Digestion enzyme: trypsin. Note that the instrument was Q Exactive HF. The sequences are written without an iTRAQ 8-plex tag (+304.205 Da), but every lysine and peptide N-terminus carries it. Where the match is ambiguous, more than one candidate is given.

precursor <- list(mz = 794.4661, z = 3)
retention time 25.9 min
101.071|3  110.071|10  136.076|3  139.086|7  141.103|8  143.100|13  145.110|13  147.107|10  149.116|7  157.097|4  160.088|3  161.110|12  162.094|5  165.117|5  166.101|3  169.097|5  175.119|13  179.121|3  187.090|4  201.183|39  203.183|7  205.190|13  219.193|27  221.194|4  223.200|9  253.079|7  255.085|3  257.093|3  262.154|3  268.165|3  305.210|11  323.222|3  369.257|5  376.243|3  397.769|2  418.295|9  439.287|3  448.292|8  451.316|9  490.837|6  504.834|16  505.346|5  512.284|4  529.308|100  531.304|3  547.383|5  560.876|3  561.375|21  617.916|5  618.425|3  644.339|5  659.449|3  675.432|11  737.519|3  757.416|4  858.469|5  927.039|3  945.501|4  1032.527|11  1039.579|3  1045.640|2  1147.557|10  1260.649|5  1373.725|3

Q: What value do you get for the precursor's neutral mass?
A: A neutral mass of 2380.376 Da follows from (m/z − 1.00728) × 3.

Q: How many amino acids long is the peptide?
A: Length: 17 residues.

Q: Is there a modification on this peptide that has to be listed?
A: No, none to report.

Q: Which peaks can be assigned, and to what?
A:
  141.103 PA-CO internal
  169.097 PA internal
  175.119 y1
  262.154 y2
  268.165 PAV internal
  305.210 tag ion
  369.257 b1^2+
  397.769 b2^2+
  439.287 b3-H2O^2+
  448.292 b3^2+
  504.834 b4^2+
  512.284 y5-NH3
  529.308 y5
  561.375 b5^2+
  617.916 b6^2+
  644.339 y6
  675.432 b7^2+
  737.519 b1
  757.416 y7
  858.469 y8
  927.039 b12^2+
  945.501 y9
  1032.527 y10
  1147.557 y11
  1260.649 y12
  1373.725 y13

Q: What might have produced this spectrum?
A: KGTLLIDSSTIDPAVSR - firm, 99%

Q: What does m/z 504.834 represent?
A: Ion: b4^2+. m/z: 504.834. Corresponds to the first 4 residues (KGTL), charge 2+.

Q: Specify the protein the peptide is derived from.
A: 3-hydroxyisobutyrate dehydrogenase (A0A3Q1FI90), residues 118 to 134.

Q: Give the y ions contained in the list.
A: y1, y2, y5, y6, y7, y8, y9, y10, y11, y12 and y13.

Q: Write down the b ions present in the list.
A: b1, b2, b3, b4, b5, b6, b7 and b12.